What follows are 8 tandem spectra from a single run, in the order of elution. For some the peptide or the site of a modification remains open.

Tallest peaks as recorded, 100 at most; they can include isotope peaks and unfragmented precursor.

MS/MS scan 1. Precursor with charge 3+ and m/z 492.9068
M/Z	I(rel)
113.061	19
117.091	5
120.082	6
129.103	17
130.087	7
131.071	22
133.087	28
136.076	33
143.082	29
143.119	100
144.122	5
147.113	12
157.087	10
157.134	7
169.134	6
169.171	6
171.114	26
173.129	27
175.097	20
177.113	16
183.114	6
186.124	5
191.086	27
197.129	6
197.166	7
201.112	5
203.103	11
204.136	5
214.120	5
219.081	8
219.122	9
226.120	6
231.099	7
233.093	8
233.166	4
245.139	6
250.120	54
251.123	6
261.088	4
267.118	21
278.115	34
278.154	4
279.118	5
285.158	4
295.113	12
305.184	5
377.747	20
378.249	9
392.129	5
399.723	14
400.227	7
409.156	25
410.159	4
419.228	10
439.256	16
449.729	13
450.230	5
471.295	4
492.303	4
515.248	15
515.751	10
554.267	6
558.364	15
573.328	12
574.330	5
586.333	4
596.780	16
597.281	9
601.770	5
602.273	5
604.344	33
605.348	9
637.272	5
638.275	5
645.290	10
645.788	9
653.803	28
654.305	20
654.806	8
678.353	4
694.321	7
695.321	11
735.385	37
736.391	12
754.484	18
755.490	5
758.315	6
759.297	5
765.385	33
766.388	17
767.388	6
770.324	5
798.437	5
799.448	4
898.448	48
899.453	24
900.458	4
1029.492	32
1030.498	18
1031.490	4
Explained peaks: 147.113 [y1 +K], 204.136 [y2 +G], 305.184 [y3 +T], 419.228 [y4 +N], 604.344 [y6 +GK], 735.385 [y7 +M], 898.448 [y8 +Y], 449.729 [y8^2], 1029.492 [y9 +M], 515.248 [y9^2], 596.780 [y10^2 +Y], 653.803 [y11^2 +N], 171.114 [b2 +AV], 285.158 [b3 +N], 129.103 [y1-H2O], 130.087 [y1-NH3], 186.124 [y2-H2O], 201.112 [y4-H2O^2], 586.333 [y6-H2O], 645.290 [y11-NH3^2], 143.119 [a2], 409.156 [int(NYM)], 136.076 [imm. Y], 144.122 [a2 M+1], 410.159 [int(NYM) M+1], 450.230 [y8^2 M+1], 515.751 [y9^2 M+1], 597.281 [y10^2 M+1], 605.348 [y6 M+1], 645.788 [y11-NH3^2 M+1], 654.305 [y11^2 M+1], 654.806 [y11^2 M+2], 736.391 [y7 M+1], 899.453 [y8 M+1], 900.458 [y8 M+2], 1030.498 [y9 M+1]
Best match: AVNYMYMGKNTGK
Probability: 0.99
Backbone bonds with an ion: 10 of 12 | Observed mass: 1475.699 Da

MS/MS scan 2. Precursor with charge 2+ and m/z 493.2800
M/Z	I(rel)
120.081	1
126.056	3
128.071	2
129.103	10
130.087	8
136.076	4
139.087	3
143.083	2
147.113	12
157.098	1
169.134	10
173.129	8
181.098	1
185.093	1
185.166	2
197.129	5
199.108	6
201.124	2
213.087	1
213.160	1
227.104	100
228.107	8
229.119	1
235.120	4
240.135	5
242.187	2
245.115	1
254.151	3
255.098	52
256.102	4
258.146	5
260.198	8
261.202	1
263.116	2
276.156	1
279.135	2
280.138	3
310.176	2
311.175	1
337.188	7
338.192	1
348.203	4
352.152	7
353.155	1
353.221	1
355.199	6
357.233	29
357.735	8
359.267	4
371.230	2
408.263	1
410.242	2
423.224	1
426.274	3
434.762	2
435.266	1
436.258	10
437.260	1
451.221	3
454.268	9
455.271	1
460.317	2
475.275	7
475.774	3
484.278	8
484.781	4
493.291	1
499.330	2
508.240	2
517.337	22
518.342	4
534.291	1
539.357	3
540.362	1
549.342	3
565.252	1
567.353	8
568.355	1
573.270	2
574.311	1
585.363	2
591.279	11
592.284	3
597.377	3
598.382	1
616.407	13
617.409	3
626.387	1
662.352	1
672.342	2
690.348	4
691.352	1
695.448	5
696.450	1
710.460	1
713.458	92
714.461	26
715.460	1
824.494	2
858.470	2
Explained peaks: 147.113 [y1 +K], 260.198 [y2 +L], 359.267 [y3 +V], 460.317 [y4 +T], 517.337 [y5 +G], 616.407 [y6 +V], 713.458 [y7 +P], 357.233 [y7^2], 129.103 [y1-H2O], 130.087 [y1-NH3], 242.187 [y2-H2O], 499.330 [y5-H2O], 695.448 [y7-H2O], 824.494 [y8-H2O], 255.098 [b2-H2O], 352.152 [b3-H2O], 451.221 [b4-H2O], 508.240 [b5-H2O], 245.115 [a2], 484.278 [precursor-H2O^2], 157.098 [int(VG)], 169.134 [int(PV-CO)], 173.129 [int(TV-CO)], 185.166 [int(VL-CO)], 197.129 [int(PV)], 199.108 [int(EP-CO)], 201.124 [int(TV)], 213.160 [int(VL)], 227.104 [int(EP)], 240.135 [int(VGT-H2O)], 254.151 [int(PVG)], 258.146 [int(VGT)], 355.199 [int(PVGT)], 371.230 [int(GTVL)], 454.268 [int(PVGTV)], 567.353 [int(PVGTVL)], 228.107 [int(EP) M+1], 256.102 [b2-H2O M+1], 261.202 [y2 M+1], 353.155 [b3-H2O M+1], 357.735 [y7^2 M+1], 455.271 [int(PVGTV) M+1], 484.781 [precursor-H2O^2 M+1], 518.342 [y5 M+1], 568.355 [int(PVGTVL) M+1], 617.409 [y6 M+1], 696.450 [y7-H2O M+1], 714.461 [y7 M+1], 715.460 [y7 M+2]
Best match: (+42.01)-TEPVGTVLK
Probability: 0.90
Backbone bonds with an ion: 7 of 8 | Observed mass: 984.545 Da

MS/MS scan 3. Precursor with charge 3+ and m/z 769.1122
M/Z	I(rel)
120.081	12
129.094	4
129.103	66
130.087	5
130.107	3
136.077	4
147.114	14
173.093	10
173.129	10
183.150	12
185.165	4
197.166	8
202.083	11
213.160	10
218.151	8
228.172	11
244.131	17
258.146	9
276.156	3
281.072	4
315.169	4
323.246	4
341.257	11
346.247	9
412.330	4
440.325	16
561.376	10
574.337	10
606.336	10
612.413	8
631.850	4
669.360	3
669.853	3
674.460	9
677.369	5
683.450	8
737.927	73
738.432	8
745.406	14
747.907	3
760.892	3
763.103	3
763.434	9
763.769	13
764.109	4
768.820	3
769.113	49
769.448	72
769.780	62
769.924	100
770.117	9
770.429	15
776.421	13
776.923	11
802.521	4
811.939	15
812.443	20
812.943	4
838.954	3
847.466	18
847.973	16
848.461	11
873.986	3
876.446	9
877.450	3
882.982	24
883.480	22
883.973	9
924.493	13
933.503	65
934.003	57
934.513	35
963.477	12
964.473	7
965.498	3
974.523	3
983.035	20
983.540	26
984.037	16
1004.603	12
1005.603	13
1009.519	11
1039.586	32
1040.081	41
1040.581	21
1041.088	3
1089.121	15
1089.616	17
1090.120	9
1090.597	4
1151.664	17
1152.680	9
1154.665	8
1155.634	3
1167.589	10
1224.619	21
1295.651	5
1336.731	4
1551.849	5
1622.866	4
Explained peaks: 147.114 [y1 +K], 218.151 [y2 +A], 346.247 [y3 +K], 561.376 [y5 +SK], 674.460 [y6 +L], 802.521 [y7 +Q], 1004.603 [y9 +AM], 1151.664 [y10 +F], 1336.731 [y12 +GQ], 747.907 [y14^2 +GT], 1551.849 [y15 +G], 776.421 [y15^2], 1622.866 [y16 +A], 811.939 [y16^2], 847.466 [y17^2 +A], 882.982 [y18^2 +A], 933.503 [y19^2 +T], 983.035 [y20^2 +V], 1039.586 [y21^2 +L], 1089.121 [y22^2 +V], 228.172 [b2 +KV], 341.257 [b3 +L], 440.325 [b4 +V], 612.413 [b6 +TA], 683.450 [b7 +A], 1154.665 [b13], 129.103 [y1-H2O], 130.087 [y1-NH3], 631.850 [y11-NH3^2], 838.954 [y17-NH3^2], 873.986 [y18-H2O^2], 924.493 [y19-H2O^2], 974.523 [y20-NH3^2], 323.246 [b3-H2O], 412.330 [a4], 763.103 [precursor-H2O^3], 763.434 [precursor-NH3^3], 769.113 [precursor^3], 173.093 [int(TA)], 185.165 [int(VL-CO)], 213.160 [int(VL)], 244.131 [int(TAA)], 315.169 [int(TAAA)], 120.081 [imm. F], 130.107 [y1-H2O M+1], 763.769 [precursor-NH3^3 M+1], 764.109 [precursor-NH3^3 M+2], 769.448 [precursor^3 M+1], 769.780 [precursor^3 M+2], 770.117 [precursor^3 M+3], 776.923 [y15^2 M+1], 812.443 [y16^2 M+1], 812.943 [y16^2 M+2], 847.973 [y17^2 M+1], 883.480 [y18^2 M+1], 934.003 [y19^2 M+1], 983.540 [y20^2 M+1], 984.037 [y20^2 M+2], 1005.603 [y9 M+1], 1040.081 [y21^2 M+1], 1040.581 [y21^2 M+2], 1041.088 [y21^2 M+3], 1089.616 [y22^2 M+1], 1090.120 [y22^2 M+2]
Best match: KVLVTAAAGGTGQFAMQLSKKAK
Probability: 0.99
Backbone bonds with an ion: 18 of 22 | Observed mass: 2304.315 Da

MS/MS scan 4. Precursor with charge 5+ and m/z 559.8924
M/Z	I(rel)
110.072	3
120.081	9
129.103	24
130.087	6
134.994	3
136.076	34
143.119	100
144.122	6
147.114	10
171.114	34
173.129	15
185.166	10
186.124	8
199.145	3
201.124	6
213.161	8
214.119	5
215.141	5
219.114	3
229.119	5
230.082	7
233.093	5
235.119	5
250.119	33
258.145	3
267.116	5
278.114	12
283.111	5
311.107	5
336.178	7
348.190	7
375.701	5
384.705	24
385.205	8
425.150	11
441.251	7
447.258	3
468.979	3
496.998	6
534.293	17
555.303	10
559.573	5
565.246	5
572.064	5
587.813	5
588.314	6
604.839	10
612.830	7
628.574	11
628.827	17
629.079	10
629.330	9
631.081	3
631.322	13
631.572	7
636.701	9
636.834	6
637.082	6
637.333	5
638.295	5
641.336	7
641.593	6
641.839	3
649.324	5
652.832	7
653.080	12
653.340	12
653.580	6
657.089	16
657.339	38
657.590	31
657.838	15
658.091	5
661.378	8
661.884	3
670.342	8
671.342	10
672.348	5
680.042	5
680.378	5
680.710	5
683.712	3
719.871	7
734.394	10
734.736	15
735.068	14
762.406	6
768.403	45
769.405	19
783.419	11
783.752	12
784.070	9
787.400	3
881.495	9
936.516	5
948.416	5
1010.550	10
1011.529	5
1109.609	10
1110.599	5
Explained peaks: 147.114 [y1 +K], 348.190 [y3 +NS], 447.258 [y4 +V], 534.293 [y5 +S], 671.342 [y6 +H], 336.178 [y6^2], 768.403 [y7 +P], 384.705 [y7^2], 881.495 [y8 +L], 441.251 [y8^2], 1109.609 [y10 +VE], 555.303 [y10^2], 604.839 [y11^2 +V], 661.378 [y12^2 +I], 680.042 [y19^3], 734.394 [y20^3 +Y], 783.419 [y21^3 +M(+15.99)], 171.114 [b2 +AV], 129.103 [y1-H2O], 130.087 [y1-NH3], 653.340 [y6-H2O], 375.701 [y7-H2O^2], 1010.550 [y19-H2O^2], 143.119 [a2], 185.166 [int(IV-CO)], 186.124 [int(GK)], 199.145 [int(VV)], 201.124 [int(VE-CO)], 213.161 [int(IV)], 214.119 [int(VN)], 229.119 [int(VE)], 235.119 [int(PH)], 250.119 [int(NY-CO)], 278.114 [int(NY)], 283.111 [int(YM(+15.99)-CO)], 311.107 [int(YM(+15.99))], 425.150 [int(NYM(+15.99))], 110.072 [imm. H], 136.076 [imm. Y], 144.122 [a2 M+1], 385.205 [y7^2 M+1], 661.884 [y12^2 M+1], 672.348 [y6 M+1], 680.378 [y19^3 M+1], 680.710 [y19^3 M+2], 769.405 [y7 M+1], 783.752 [y21^3 M+1]
Best match: AVNYM(+15.99)YMGKNTGKIVVELPHSVNSK
Probability: 0.50
Competing matches: AVNYMYM(+15.99)GKNTGKIVVELPHSVNSK (0.50)
Observed mass: 2794.426 Da

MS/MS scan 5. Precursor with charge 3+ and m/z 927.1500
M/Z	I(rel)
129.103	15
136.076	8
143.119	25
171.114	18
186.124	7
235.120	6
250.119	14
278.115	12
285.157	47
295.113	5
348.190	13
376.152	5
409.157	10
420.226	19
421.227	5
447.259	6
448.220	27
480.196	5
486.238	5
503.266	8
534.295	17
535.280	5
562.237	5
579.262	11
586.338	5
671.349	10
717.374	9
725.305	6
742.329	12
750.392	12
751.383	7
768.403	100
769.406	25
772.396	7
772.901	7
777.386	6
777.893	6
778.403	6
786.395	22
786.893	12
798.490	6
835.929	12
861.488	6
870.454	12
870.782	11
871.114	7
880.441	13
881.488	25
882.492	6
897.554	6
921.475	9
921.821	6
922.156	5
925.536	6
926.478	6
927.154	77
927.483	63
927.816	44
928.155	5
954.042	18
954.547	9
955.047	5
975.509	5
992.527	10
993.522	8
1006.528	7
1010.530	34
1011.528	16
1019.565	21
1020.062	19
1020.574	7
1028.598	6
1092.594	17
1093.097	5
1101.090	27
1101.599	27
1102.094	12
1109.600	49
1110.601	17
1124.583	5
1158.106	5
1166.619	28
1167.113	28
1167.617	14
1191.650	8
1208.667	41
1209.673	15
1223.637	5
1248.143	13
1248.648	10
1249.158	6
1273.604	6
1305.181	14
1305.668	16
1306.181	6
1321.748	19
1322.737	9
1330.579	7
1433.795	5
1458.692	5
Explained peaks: 348.190 [y3 +NSK], 447.259 [y4 +V], 534.295 [y5 +S], 671.349 [y6 +H], 768.403 [y7 +P], 881.488 [y8 +L], 1010.530 [y9 +E], 1109.600 [y10 +V], 1208.667 [y11 +V], 1321.748 [y12 +I], 861.488 [y16^2], 925.536 [y17^2 +K], 954.042 [y18^2 +G], 1019.565 [y19^2 +M], 1101.090 [y20^2 +Y], 1166.619 [y21^2 +M], 1248.143 [y22^2 +Y], 1305.181 [y23^2 +N], 870.454 [y23^3], 171.114 [b2 +AV], 285.157 [b3 +N], 448.220 [b4 +Y], 579.262 [b5 +M], 742.329 [b6 +Y], 1458.692 [b13], 786.395 [b14^2 +I], 835.929 [b15^2 +V], 1006.528 [b18^2 +VEL], 129.103 [y1-H2O], 750.392 [y7-H2O], 751.383 [y7-NH3], 992.527 [y9-H2O], 1191.650 [y11-NH3], 1092.594 [y20-NH3^2], 562.237 [b5-NH3], 725.305 [b6-NH3], 777.386 [b14-H2O^2], 1158.106 [b21-H2O^2], 143.119 [a2], 420.226 [a4], 921.475 [precursor-NH3^3], 927.154 [precursor^3], 186.124 [int(GK)], 235.120 [int(PH)], 250.119 [int(NY-CO)], 278.115 [int(NY)], 295.113 [int(YM)], 409.157 [int(NYM)], 136.076 [imm. Y], 421.227 [a4 M+1], 769.406 [y7 M+1], 777.893 [b14-H2O^2 M+1], 786.893 [b14^2 M+1], 870.782 [y23^3 M+1], 871.114 [y23^3 M+2], 882.492 [y8 M+1], 927.483 [precursor^3 M+1], 927.816 [precursor^3 M+2], 928.155 [precursor^3 M+3], 954.547 [y18^2 M+1], 955.047 [y18^2 M+2], 993.522 [y9-H2O M+1], 1011.528 [y9 M+1], 1020.062 [y19^2 M+1], 1093.097 [y20-NH3^2 M+1], 1101.599 [y20^2 M+1], 1102.094 [y20^2 M+2], 1110.601 [y10 M+1], 1167.113 [y21^2 M+1], 1167.617 [y21^2 M+2], 1209.673 [y11 M+1], 1248.648 [y22^2 M+1], 1249.158 [y22^2 M+2]
Best match: AVNYMYMGKNTGKIVVELPHSVNSK
Probability: 0.99
Backbone bonds with an ion: 18 of 24 | Observed mass: 2778.428 Da

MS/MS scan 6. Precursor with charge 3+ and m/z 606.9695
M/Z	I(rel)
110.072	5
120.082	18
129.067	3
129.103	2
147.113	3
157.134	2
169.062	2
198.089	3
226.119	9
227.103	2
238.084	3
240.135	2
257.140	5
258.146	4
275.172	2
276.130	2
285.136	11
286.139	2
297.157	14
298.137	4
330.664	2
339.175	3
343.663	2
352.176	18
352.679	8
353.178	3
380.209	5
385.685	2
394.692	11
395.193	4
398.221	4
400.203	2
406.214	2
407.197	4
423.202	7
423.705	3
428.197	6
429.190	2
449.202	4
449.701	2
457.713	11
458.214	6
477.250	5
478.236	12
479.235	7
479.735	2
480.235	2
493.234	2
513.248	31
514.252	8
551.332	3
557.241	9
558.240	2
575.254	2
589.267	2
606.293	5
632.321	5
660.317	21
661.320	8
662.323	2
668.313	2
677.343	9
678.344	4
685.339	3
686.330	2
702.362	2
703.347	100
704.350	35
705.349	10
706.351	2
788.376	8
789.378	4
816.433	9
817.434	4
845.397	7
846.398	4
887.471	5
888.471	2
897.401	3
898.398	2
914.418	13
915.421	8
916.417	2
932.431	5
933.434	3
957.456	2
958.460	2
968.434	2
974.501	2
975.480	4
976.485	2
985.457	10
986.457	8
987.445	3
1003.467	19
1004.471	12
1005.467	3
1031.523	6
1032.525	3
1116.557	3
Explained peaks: 147.113 [y1 +K], 275.172 [y2 +Q], 406.214 [y3 +M], 477.250 [y4 +A], 703.347 [y6 +PQ(+0.98)], 352.176 [y6^2], 816.433 [y7 +I], 887.471 [y8 +A], 974.501 [y9 +S], 1031.523 [y10 +G], 285.136 [b2 +HF], 398.221 [b3 +L], 513.248 [b4 +D], 660.317 [b5 +F], 330.664 [b5^2], 788.376 [b6 +Q], 394.692 [b6^2], 845.397 [b7 +G], 423.202 [b7^2], 932.431 [b8 +S], 1003.467 [b9 +A], 1116.557 [b10 +I], 129.103 [y1-H2O], 589.267 [y5-NH3], 343.663 [y6-NH3^2], 400.203 [y7-NH3^2], 380.209 [b3-H2O], 385.685 [b6-H2O^2], 914.418 [b8-H2O], 457.713 [b8-H2O^2], 985.457 [b9-H2O], 493.234 [b9-H2O^2], 257.140 [a2], 632.321 [a5], 227.103 [int(PQ(+0.98))], 557.241 [int(PQ(+0.98)AMQ)], 110.072 [imm. H], 120.082 [imm. F], 286.139 [b2 M+1], 352.679 [y6^2 M+1], 353.178 [y6^2 M+2], 395.193 [b6^2 M+1], 423.705 [b7^2 M+1], 458.214 [b8-H2O^2 M+1], 514.252 [b4 M+1], 558.240 [int(PQ(+0.98)AMQ) M+1], 661.320 [b5 M+1], 662.323 [b5 M+2], 704.350 [y6 M+1], 705.349 [y6 M+2], 706.351 [y6 M+3], 789.378 [b6 M+1], 817.434 [y7 M+1], 846.398 [b7 M+1], 888.471 [y8 M+1], 915.421 [b8-H2O M+1], 916.417 [b8-H2O M+2], 933.434 [b8 M+1], 986.457 [b9-H2O M+1], 1004.471 [b9 M+1], 1005.467 [b9 M+2], 1032.525 [y10 M+1]
Best match: HFLDFQGSAIPQ(+0.98)AMQK
Probability: 0.50
Competing matches: HFLDFQGSAIPQAMQ(+0.98)K (0.50)
Observed mass: 1817.887 Da

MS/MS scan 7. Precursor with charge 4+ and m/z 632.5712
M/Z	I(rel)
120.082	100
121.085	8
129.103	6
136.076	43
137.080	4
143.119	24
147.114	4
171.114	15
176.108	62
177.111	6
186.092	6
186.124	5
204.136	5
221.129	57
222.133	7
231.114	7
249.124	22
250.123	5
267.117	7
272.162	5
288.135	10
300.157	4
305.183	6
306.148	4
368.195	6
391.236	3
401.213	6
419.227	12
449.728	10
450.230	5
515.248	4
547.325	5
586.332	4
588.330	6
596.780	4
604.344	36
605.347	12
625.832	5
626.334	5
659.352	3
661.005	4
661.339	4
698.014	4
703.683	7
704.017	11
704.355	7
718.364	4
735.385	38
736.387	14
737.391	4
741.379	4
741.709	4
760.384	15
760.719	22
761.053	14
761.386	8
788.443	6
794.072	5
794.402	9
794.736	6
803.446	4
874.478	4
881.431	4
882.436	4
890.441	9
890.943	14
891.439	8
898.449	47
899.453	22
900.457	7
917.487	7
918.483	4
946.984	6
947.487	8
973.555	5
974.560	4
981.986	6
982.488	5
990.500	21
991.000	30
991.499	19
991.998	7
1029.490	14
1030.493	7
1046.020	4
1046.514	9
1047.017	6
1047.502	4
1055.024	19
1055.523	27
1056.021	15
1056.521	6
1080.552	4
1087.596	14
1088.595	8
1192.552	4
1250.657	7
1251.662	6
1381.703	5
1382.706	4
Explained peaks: 147.114 [y1 +K], 204.136 [y2 +G], 305.183 [y3 +T], 547.325 [y5 +KN], 604.344 [y6 +G], 735.385 [y7 +M], 368.195 [y7^2], 898.449 [y8 +Y], 449.728 [y8^2], 300.157 [y8^3], 1029.490 [y9 +M], 515.248 [y9^2], 1192.552 [y10 +Y], 596.780 [y10^2], 890.441 [y15^2], 946.984 [y16^2 +I], 990.500 [y17^2 +S], 741.379 [y19^3 +LE], 760.384 [y20^3 +G], 794.072 [y21^3 +T], 249.124 [b2 +FT], 306.148 [b3 +G], 419.227 [b4 +L], 1055.024 [b18^2], 703.683 [b18^3], 129.103 [y1-H2O], 186.124 [y2-H2O], 586.332 [y6-H2O], 718.364 [y7-NH3], 881.431 [y8-NH3], 981.986 [y17-NH3^2], 231.114 [b2-H2O], 288.135 [b3-H2O], 659.352 [b12-H2O^2], 1046.020 [b18-H2O^2], 1046.514 [b18-NH3^2], 221.129 [a2], 391.236 [a4], 143.119 [int(GL-CO)], 171.114 [int(GL)], 272.162 [int(TGL)], 120.082 [imm. F], 136.076 [imm. Y], 121.085 [imm. F M+1], 137.080 [imm. Y M+1], 222.133 [a2 M+1], 450.230 [y8^2 M+1], 605.347 [y6 M+1], 704.017 [b18^3 M+1], 704.355 [b18^3 M+2], 736.387 [y7 M+1], 737.391 [y7 M+2], 741.709 [y19^3 M+1], 760.719 [y20^3 M+1], 761.053 [y20^3 M+2], 761.386 [y20^3 M+3], 794.402 [y21^3 M+1], 794.736 [y21^3 M+2], 882.436 [y8-NH3 M+1], 890.943 [y15^2 M+1], 891.439 [y15^2 M+2], 899.453 [y8 M+1], 900.457 [y8 M+2], 947.487 [y16^2 M+1], 982.488 [y17-NH3^2 M+1], 991.000 [y17^2 M+1], 991.499 [y17^2 M+2], 991.998 [y17^2 M+3], 1030.493 [y9 M+1], 1047.017 [b18-NH3^2 M+1], 1055.523 [b18^2 M+1], 1056.021 [b18^2 M+2], 1056.521 [b18^2 M+3]
Best match: FTGLESIFRAVNYMYMGKNTGK
Probability: 0.99
Backbone bonds with an ion: 17 of 21 | Observed mass: 2526.256 Da

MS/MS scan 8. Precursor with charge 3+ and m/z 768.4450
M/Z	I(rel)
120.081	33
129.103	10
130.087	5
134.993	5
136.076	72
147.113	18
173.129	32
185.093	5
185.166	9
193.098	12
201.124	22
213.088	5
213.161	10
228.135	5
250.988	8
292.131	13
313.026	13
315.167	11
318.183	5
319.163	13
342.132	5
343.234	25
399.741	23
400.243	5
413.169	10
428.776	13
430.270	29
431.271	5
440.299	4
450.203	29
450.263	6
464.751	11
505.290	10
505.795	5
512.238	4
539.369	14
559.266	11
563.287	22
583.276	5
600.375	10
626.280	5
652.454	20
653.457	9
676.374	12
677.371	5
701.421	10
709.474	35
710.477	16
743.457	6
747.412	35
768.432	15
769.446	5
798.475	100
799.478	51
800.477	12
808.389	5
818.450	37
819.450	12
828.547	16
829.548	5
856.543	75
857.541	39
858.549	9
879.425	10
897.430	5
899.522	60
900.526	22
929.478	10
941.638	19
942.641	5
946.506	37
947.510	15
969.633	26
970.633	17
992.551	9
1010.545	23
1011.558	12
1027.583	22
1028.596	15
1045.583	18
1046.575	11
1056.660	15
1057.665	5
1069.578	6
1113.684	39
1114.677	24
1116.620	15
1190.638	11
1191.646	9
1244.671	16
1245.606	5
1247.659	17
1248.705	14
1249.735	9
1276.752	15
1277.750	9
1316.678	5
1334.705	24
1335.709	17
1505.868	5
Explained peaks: 147.113 [y1 +K], 343.234 [y3 +PV], 430.270 [y4 +S], 600.375 [y6 +GL], 701.421 [y7 +T], 798.475 [y8 +P], 399.741 [y8^2], 899.522 [y9 +T], 450.263 [y9^2], 1027.583 [y10 +Q], 1190.638 [y11 +Y], 1247.659 [y12 +G], 1334.705 [y13 +S], 440.299 [b4], 539.369 [b5 +V], 652.454 [b6 +I], 709.474 [b7 +G], 856.543 [b8 +F], 428.776 [b8^2], 969.633 [b9 +I], 1056.660 [b10 +S], 1113.684 [b11 +G], 1276.752 [b12 +Y], 1505.868 [b14 +QT], 129.103 [y1-H2O], 130.087 [y1-NH3], 1010.545 [y10-NH3], 505.290 [y10-H2O^2], 1316.678 [y13-H2O], 828.547 [a8], 941.638 [a9], 173.129 [int(IS-CO)], 185.093 [int(SP)], 185.166 [int(IV-CO)], 201.124 [int(IS)], 213.161 [int(IV)], 292.131 [int(YQ)], 318.183 [int(IGF)], 450.203 [int(GYQT)], 120.081 [imm. F], 136.076 [imm. Y], 400.243 [y8^2 M+1], 431.271 [y4 M+1], 505.795 [y10-H2O^2 M+1], 653.457 [b6 M+1], 710.477 [b7 M+1], 799.478 [y8 M+1], 800.477 [y8 M+2], 829.548 [a8 M+1], 857.541 [b8 M+1], 858.549 [b8 M+2], 900.526 [y9 M+1], 942.641 [a9 M+1], 970.633 [b9 M+1], 1028.596 [y10 M+1], 1057.665 [b10 M+1], 1191.646 [y11 M+1], 1277.750 [b12 M+1], 1335.709 [y13 M+1]
Best match: GRLIVIGFISGYQTPTGLSPVK
Probability: 0.99
Backbone bonds with an ion: 16 of 21 | Observed mass: 2302.313 Da

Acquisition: Derived from Homo sapiens. Digestion: trypsin. Fragmentation was carried out by HCD.